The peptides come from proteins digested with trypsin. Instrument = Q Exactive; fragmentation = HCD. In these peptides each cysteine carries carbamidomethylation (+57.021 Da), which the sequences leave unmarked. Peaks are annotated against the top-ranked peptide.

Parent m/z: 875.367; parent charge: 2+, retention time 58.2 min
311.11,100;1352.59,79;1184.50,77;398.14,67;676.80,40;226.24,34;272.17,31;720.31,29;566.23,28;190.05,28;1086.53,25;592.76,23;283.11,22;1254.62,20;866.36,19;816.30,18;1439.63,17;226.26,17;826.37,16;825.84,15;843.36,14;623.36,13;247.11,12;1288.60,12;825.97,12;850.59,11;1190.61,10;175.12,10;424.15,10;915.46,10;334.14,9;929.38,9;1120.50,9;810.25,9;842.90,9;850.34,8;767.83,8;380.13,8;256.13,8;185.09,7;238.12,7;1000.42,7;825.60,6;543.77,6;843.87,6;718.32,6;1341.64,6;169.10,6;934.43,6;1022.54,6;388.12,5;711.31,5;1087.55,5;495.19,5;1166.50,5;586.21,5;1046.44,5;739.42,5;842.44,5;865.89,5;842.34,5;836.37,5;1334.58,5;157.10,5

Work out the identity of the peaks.
- b2, 311.11
- y12, 1352.59
- y10, 1184.50
- b3, 398.14
- y12++, 676.80
- y2, 272.17
- y13++, 720.31
- b5, 566.23
- y10-H3PO4, 1086.53
- y10++, 592.76
- a2, 283.11
- y12-H3PO4, 1254.62
- p-H2O++, 866.36
- y6, 816.30
- y13, 1439.63
- p-H3PO4++, 826.37
- b2-CH4SO, 247.11
- y12-CH4SO, 1288.60
- y1, 175.12
- b3-CH4SO, 334.14
- y7, 929.38
- y10-CH4SO, 1120.50
- b3-H2O, 380.13
- internal SPA, 256.13
- internal SP, 185.09
- internal SPA-H2O, 238.12
- y8, 1000.42
- y10-H3PO4++, 543.77
- y6-H3PO4, 718.32
- y13-H3PO4, 1341.64
- internal PA, 169.10
- b9, 934.43
- y13-H2O++, 711.31
- b4, 495.19
- y10-H2O, 1166.50
- y4, 586.21
- y12-H2O, 1334.58
- internal SP-CO, 157.10

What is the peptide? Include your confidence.
M[Oxidation]YSPAPSALTEM[Oxidation]S[Phospho]PR (confidence 0.99)